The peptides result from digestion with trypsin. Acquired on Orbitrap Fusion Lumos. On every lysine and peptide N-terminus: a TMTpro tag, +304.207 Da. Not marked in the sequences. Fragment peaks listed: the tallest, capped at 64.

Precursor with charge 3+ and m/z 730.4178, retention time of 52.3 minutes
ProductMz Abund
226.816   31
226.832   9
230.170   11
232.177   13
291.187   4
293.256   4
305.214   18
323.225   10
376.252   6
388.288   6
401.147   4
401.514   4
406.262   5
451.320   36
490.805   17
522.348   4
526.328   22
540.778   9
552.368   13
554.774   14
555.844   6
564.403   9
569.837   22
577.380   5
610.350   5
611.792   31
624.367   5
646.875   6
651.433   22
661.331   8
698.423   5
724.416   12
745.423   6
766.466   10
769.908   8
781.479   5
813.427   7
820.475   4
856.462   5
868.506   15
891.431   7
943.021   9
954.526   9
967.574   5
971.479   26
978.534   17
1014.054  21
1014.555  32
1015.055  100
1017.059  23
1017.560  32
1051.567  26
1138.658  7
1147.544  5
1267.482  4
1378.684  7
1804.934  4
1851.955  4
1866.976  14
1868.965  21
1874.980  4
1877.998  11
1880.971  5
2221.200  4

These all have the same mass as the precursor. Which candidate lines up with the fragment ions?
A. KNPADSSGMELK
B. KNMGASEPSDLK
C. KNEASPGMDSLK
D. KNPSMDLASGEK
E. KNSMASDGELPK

C - KNEASPGMDSLK.

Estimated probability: 99%
Fragment assignments: 305.214 intact tag; 401.147 PGMD internal; 451.320 y1; 490.805 b3(2+); 526.328 b4(2+); 564.403 y2; 569.837 b5(2+); 646.875 b7(2+); 651.433 y3; 661.331 y10-17(2+); 724.416 precursor-18(3+); 766.466 y4; 769.908 b9(2+); 813.427 b10(2+); 954.526 y6; 1051.567 y7; 1138.658 b5